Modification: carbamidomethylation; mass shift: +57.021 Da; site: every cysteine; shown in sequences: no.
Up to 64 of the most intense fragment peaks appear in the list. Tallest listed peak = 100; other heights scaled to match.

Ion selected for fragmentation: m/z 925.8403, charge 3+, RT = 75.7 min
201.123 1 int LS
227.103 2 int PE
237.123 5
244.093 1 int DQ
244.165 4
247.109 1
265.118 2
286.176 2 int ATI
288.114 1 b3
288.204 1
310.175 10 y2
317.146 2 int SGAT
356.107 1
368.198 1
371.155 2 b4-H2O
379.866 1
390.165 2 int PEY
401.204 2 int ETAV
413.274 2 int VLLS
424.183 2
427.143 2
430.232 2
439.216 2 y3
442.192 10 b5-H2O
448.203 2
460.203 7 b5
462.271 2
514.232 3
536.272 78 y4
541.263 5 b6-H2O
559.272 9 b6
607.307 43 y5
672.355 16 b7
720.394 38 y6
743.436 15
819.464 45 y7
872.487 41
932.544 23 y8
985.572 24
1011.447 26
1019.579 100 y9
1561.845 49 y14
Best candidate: SAETAVLLSGATIVDQSISIVLAPEYK, secure
Formula: C124H207N29O42; Explained intensity: 77%; Residues whose order the peaks leave open: S1-E3, T4-A5, L8-I13, V14-I18, Y26-K27

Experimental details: Organism(s): Solanum tuberosum. Recorded for this sample: material: recombinant protein (GST-StBPA) in vitro kinase reaction; treatment: MBP-StBAK1 kinase domain. Enzymatic digestion was performed using trypsin. Analysis was carried out on Q Exactive.